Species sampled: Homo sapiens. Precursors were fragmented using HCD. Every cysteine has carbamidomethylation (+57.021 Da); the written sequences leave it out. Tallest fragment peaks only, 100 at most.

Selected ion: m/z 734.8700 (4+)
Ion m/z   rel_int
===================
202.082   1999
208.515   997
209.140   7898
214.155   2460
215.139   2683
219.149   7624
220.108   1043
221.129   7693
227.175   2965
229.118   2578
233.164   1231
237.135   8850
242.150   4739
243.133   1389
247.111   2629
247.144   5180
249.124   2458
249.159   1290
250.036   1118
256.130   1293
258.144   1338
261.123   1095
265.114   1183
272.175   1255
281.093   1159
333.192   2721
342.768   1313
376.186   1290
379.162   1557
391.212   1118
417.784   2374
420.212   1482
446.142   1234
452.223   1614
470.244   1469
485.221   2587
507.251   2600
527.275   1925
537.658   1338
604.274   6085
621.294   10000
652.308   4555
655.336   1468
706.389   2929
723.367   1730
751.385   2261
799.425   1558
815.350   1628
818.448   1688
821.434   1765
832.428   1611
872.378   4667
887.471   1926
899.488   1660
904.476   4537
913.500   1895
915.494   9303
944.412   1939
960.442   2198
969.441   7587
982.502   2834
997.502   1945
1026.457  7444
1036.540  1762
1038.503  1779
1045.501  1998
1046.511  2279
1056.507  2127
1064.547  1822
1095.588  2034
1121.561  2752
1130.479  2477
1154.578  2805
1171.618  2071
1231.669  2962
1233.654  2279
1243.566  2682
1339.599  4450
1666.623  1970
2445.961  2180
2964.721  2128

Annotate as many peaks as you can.
333.192 -> y2 +WK, 470.244 -> y3 +H, 527.275 -> y4 +G, 655.336 -> y5 +Q, 815.350 -> y6 +C, 872.378 -> y7 +G, 969.441 -> y8 +P, 485.221 -> y8^2, 1026.457 -> y9 +G, 1339.599 -> y12 +AEL, 960.442 -> y18^2, 1045.501 -> y20^2 +GL, 507.251 -> b6, 621.294 -> b7 +N, 904.476 -> b10 +ILG, 799.425 -> b17^2, 604.274 -> b7-NH3, 887.471 -> b10-NH3

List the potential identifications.
PPPGASNILGLEASGHVAELGPGCQGHWK, near certain

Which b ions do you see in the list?
b6, b7, b10 and b17.